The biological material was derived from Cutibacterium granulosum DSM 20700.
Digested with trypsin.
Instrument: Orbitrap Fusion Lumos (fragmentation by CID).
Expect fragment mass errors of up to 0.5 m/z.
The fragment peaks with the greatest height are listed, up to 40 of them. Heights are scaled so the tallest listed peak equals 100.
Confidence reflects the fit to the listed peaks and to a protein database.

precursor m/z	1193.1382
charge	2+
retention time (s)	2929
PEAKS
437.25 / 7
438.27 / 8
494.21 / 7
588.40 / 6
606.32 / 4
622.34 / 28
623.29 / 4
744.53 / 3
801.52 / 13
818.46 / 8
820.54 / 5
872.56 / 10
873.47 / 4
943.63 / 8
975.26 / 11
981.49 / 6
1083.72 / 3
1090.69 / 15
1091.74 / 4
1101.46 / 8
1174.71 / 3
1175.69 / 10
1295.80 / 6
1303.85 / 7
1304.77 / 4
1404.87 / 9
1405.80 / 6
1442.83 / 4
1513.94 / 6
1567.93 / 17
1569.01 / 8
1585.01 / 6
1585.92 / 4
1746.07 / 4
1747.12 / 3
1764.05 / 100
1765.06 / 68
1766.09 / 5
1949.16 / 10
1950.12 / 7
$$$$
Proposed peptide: AIHDGKPVYTNVFAAGGVIAGATR, 0.99
Chemical formula: C107H169N31O31
Theoretical neutral mass: 2384.2601 Da
Cleavages seen: 13 of 23
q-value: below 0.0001
Observed mass: 2384.262 Da
Stretches of unproven order: A1-I2, H3-D4, P7-V8, N11-V12, G17-V18, I19-R24
Annotated peaks: b4+ = 437.25, b5+ = 494.21, y6+ = 588.40, b6+ = 622.34, b6+ iso1 = 623.29, y8+ = 744.53, y9+ or b8-NH3+ = 801.52, b8+ = 818.46, y10+ = 872.56, y10+ iso1 = 873.47, y11+ = 943.63, y20++ = 975.26, b9+ = 981.49, y12+ = 1090.69, y12+ iso1 = 1091.74, y22++ = 1101.46, b12+ = 1295.80, y14+ = 1303.85, y14+ iso1 = 1304.77, y15+ = 1404.87, y15+ iso1 = 1405.80, b13+ = 1442.83, b14+ = 1513.94, y16+ = 1567.93, y16+ iso1 = 1569.01, b15+ = 1585.01, b15+ iso1 = 1585.92, y18-H2O+ = 1746.07, y18-H2O+ iso1 = 1747.12, y18+ = 1764.05, y18+ iso1 = 1765.06, y20+ = 1949.16, y20+ iso1 = 1950.12